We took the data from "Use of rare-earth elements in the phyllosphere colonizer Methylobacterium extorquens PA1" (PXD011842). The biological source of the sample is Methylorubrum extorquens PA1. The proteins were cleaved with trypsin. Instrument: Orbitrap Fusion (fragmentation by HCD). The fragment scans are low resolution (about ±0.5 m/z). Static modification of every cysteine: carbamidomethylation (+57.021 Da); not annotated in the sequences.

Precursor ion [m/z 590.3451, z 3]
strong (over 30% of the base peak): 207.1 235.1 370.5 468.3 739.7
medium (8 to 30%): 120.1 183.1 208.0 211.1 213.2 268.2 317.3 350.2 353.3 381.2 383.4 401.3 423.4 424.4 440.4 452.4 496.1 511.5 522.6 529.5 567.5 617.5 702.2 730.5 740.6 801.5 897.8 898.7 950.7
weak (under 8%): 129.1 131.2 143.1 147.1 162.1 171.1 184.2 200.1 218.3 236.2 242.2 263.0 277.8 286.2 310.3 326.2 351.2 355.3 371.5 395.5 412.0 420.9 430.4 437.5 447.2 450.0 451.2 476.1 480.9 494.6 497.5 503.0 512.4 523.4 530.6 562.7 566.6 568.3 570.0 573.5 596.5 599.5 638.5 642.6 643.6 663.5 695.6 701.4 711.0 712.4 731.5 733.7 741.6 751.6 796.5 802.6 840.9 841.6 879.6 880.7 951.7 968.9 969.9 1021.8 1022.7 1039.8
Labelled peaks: immonium F (120.1), y1 (147.1), a2 (207.1), y2 (218.3), b2 (235.1), y3 (317.3), b3 (350.2), b3 iso1 (351.2), y7^2+ (370.5), b8^2+ (401.3), y4 (430.4), y9-18^2+ (440.4), b4 (447.2), y5-18 or y11-18^2+ (511.5), y5 (529.5), y5 iso1 (530.6), b6 (617.5), y6 (642.6), b7 (730.5), b7 iso1 (731.5), y7 (739.7), y7 iso1 (740.6), b8 (801.5), b8 iso1 (802.6), y17^2+ (841.6), y9 (897.8), y10-18 (950.7), y10-18 iso1 (951.7), y11 (1039.8)
Putative peptide: SFDPIGLAAGTPIVIVAK (99%)
Modified residues: none
Chemical formula: C83H137N19O23
Calculated monoisotopic mass: 1768.0135 Da
Cleavages seen: 15 of 17
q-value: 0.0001
Measured neutral mass: 1768.013 Da